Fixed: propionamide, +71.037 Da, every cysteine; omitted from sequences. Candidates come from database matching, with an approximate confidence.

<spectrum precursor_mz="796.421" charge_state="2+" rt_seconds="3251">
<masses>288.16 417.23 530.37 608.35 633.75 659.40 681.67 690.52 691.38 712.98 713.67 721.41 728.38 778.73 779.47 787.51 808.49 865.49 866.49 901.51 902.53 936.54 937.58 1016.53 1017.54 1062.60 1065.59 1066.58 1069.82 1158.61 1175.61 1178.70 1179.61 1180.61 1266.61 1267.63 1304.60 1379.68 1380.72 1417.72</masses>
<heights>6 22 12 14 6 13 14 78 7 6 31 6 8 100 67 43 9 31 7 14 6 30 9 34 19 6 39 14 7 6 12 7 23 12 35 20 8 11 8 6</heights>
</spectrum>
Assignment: VILSYDNQEIELR 99%
Formula: C70H114N18O24
Calculated mass: 1590.8253 Da
Intensity explained: 45%
Bonds covered: 10 of 12
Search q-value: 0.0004
Precursor neutral mass: 1590.827 Da
Residues whose order the peaks leave open: V1-I2, N7-Q8
Identified fragments: 288.16 (y2); 417.23 (y3); 530.37 (y4); 633.75 (y10++); 659.40 (y5); 690.52 (y11++); 691.38 (b6); 901.51 (y7); 902.53 (y7 M+1); 1016.53 (y8); 1017.54 (y8 M+1); 1062.60 (b9); 1158.61 (b10-NH3); 1175.61 (b10); 1179.61 (y9); 1180.61 (y9 M+1); 1266.61 (y10); 1267.63 (y10 M+1); 1304.60 (b11); 1379.68 (y11); 1380.72 (y11 M+1); 1417.72 (b12)

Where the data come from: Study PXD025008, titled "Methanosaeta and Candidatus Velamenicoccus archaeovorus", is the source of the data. Sample conditions: run type: fraction series; organism: Methanosaeta and Candidatus Velamenicoccus archaeovorus (enrichment culture); material: cells; medium: methanogenic medium with limonene as carbon source; fraction: gel slice 10. Proteolytic enzyme: trypsin. The instrument was LTQ Orbitrap Velos, and the fragmentation method was CID. MS2 resolution: low (0.5 m/z tolerance).